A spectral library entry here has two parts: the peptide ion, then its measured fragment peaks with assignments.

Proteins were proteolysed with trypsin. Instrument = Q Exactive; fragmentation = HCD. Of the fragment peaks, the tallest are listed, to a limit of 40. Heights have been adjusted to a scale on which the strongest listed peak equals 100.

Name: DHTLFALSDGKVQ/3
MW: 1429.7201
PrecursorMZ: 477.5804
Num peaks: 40
101.060 18
115.075 20
120.081 88 imm F
123.080 28
129.102 25
136.076 37
137.095 19
139.075 18
147.113 27
166.086 25
169.086 39
173.129 19
175.119 29
183.100 20
185.080 15
185.165 62
187.144 16
199.181 17
201.124 21
210.185 35
213.160 100
227.174 13
253.093 32 b2
265.155 63
281.136 13
301.114 16
312.227 18
336.130 21 b3-H2O
354.139 16 b3
372.186 13
417.246 39
449.210 20 b4-H2O
467.223 22 b4
528.281 14 y5-H2O
546.291 51 y5
614.294 30 b5
645.365 23
658.354 19 y12(2+)
685.332 20 b6
746.409 13 y7
Reliability: 0.99